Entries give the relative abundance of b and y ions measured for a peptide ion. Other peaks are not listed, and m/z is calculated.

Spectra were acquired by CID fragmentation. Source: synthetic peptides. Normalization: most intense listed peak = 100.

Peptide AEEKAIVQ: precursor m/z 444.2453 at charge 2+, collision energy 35
[741.414,100] = b7,
[687.404,72] = y6,
[642.346,48] = b6,
[558.361,14] = y5,
[529.262,4] = b5,
[458.225,3] = b4,
[430.266,6] = y4,
[408.727,5] = y7++,
[371.211,4] = b7++,
[359.229,4] = y3,
[344.205,1] = y6++,
[330.130,6] = b3,
[246.145,36] = y2,
[229.616,3] = b4++,
[201.087,34] = b2,
[147.076,34] = y1

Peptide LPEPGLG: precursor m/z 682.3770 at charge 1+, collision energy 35
[607.345,46] = b6,
[569.293,14] = y6,
[494.261,9] = b5,
[472.240,6] = y5,
[343.198,100] = y4,
[340.187,16] = b3,
[246.145,3] = y3,
[211.144,2] = b2

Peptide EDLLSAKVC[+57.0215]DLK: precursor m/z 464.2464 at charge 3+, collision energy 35
[762.418,6] = y6,
[634.323,23] = y5,
[631.345,2] = y11++,
[573.831,13] = y10++,
[566.271,16] = b10++,
[558.277,2] = b5,
[535.254,22] = y4,
[517.289,74] = y9++,
[508.758,2] = b9++,
[471.245,1] = b4,
[428.742,1] = b8++,
[417.231,66] = y7++,
[381.713,45] = y6++,
[375.224,3] = y3,
[358.161,2] = b3,
[317.665,3] = y5++,
[268.131,2] = y4++,
[260.197,100] = y2,
[245.077,1] = b2,
[147.113,5] = y1

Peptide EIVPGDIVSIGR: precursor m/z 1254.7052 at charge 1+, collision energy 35
[1125.663,24] = y11,
[1012.579,6] = y10,
[913.510,19] = y9,
[823.456,4] = b8,
[816.457,2] = y8,
[759.436,5] = y7,
[724.388,1] = b7,
[644.409,100] = y6,
[531.325,3] = y5,
[432.257,2] = y4